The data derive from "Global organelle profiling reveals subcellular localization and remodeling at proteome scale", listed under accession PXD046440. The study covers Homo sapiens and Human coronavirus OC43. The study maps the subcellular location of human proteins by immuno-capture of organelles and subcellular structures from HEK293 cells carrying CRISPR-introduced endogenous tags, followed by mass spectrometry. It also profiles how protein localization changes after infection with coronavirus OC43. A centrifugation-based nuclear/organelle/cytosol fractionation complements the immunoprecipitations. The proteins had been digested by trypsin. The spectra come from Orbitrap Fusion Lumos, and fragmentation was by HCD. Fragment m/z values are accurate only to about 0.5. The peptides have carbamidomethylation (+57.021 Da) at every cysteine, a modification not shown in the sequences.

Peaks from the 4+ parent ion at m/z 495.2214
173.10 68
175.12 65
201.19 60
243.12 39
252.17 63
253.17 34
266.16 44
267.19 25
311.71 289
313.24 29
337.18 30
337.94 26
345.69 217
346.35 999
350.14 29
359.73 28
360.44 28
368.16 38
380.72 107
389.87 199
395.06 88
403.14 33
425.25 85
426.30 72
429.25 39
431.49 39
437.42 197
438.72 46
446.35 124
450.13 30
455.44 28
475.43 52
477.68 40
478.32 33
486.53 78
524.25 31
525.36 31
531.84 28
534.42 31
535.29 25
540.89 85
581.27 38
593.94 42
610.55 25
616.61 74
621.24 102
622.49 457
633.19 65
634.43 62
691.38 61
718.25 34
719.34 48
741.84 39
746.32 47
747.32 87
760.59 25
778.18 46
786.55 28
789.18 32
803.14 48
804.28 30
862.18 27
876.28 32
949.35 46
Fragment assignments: 622.49 y18+++, 540.89 y15+++, 201.19 b2+, 949.35 y9+, 741.84 y14++, 581.27 y5+, 718.25 y6+, 450.13 y4+, 531.84 y10++
Possible sequences:
* LSSAHSMSDLSGSHMSSEK, secure, 99%
Precursor error: -0.1 ppm
Share of listed intensity explained: 16%
Bonds covered: 9 of 18
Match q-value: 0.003
Source protein: Rab11 family-interacting protein 2 (RAB11FIP2, Q7L804)
Position in protein: 222-240
Species: Homo sapiens
Neutral mass: 1976.856 Da
Stretches of unproven order: S3-A4, S6-D9, S11-S13, S16-K19